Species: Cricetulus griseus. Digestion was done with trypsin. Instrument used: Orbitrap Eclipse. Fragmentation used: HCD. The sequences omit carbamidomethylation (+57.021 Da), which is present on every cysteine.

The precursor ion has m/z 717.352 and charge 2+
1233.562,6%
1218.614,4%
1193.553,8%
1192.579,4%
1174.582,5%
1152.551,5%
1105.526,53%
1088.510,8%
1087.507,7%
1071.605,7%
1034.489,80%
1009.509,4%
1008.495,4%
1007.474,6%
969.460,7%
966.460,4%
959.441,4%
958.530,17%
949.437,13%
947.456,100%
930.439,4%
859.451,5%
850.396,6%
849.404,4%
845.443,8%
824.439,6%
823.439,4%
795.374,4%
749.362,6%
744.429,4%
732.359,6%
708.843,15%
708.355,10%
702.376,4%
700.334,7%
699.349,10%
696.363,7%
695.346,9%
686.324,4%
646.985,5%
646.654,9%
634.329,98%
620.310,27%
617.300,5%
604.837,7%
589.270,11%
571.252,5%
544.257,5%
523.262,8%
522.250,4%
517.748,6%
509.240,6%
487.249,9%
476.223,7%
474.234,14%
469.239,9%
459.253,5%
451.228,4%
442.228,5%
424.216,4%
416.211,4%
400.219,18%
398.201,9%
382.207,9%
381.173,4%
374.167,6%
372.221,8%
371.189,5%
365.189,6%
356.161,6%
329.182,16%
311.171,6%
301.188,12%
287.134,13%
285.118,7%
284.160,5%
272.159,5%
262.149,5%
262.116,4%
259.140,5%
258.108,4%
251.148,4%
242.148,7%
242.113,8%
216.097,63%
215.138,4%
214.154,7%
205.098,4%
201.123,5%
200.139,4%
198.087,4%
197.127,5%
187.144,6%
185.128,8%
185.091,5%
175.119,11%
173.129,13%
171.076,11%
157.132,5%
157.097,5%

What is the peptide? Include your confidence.
SGALASPTDPFQSR (prob. 99%)

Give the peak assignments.
157.097 internal SP-CO; 157.132 internal AL-CO; 175.119 y1; 185.091 internal SP; 185.128 internal AL; 198.087 b3-H2O; 216.097 b3; 242.148 internal GAL; 262.149 y2; 272.159 internal LAS; 301.188 a4; 311.171 b4-H2O; 329.182 b4; 372.221 a5; 382.207 b5-H2O; 400.219 b5; 459.253 a6; 469.239 b6-H2O; 474.234 y8^2; 487.249 b6; 509.240 y9-NH3^2; 517.748 y9^2; 544.257 y10-H2O^2; 617.300 y5-NH3; 634.329 y5; 708.355 prec-H2O^2; 708.843 prec-NH3^2; 749.362 y6; 850.396 y7; 947.456 y8; 1034.489 y9; 1087.507 y10-H2O; 1088.510 y10-H2O+i; 1105.526 y10; 1218.614 y11

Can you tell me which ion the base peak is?
The ion y8 accounts for m/z 947.456: the last 8 residues (PTDPFQSR), charge 1+.